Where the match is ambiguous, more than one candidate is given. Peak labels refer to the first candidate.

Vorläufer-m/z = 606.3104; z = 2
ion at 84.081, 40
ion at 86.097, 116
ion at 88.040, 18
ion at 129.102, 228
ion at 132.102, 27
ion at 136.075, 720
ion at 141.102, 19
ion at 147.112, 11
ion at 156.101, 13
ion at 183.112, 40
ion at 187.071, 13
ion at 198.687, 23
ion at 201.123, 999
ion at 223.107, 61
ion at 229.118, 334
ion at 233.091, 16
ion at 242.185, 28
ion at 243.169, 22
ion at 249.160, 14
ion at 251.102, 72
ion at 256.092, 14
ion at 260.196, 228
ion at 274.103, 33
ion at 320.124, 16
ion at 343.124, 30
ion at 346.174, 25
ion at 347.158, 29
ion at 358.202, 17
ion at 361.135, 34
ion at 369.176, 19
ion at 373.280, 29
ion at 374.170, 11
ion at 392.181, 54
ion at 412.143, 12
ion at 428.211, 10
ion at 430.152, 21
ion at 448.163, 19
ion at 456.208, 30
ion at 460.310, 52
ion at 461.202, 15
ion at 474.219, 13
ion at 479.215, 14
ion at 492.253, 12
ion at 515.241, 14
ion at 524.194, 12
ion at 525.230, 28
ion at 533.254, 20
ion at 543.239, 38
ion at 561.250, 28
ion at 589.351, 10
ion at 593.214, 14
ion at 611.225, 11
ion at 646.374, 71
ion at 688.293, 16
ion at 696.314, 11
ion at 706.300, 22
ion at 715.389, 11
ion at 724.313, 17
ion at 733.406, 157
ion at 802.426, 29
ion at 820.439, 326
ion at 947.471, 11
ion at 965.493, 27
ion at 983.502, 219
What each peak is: y1 +L (132.10), y2 +K (260.20), y3 +I (373.28), y4 +S (460.31), y5 +E (589.35), y6 +G (646.37), y7 +S (733.41), y8 +S (820.44), y9 +Y (983.50), y9 2+ (492.25), b2 +DL (229.12), b3 +Y (392.18), b4 +S (479.22), y2-H2O (242.19), y2-NH3 (243.17), y7-H2O (715.39), y7-H2O 2+ (358.20), y8-H2O (802.43), y9-H2O (965.49), b3-H2O (374.17), b4-H2O (461.20), a1 (88.04), a2 (201.12), internal GE (187.07), internal YS-CO (223.11), internal YS-H2O (233.09), internal YS (251.10), internal SGE-H2O (256.09), internal SGE (274.10), internal SSGE (361.14), imm(K-NH3) (84.08), imm(L/I) (86.10), imm(Y) (136.08)
Hits: {"DLYSSGESIKL": 0.99}
PTMs: none
Precursor mass error: -1.6 ppm
Explained intensity: 82%
Bonds covered: 9 of 10
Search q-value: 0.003
Protein's organism: Mus musculus
Precursor neutral mass: 1210.606 Da
Cleavage: one end was not made by the enzyme
Order not shown by the fragments: D1-L2

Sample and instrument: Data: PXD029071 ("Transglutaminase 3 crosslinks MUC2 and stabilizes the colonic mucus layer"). organism=Mus musculus. Conditions of this sample: strain: C57BL/6N; material: colonic mucus, MUC2 gel band; genotype: wild type. Proteins were cut into peptides with trypsin. Peptides were fragmented with HCD and the spectra were recorded on Q Exactive HF.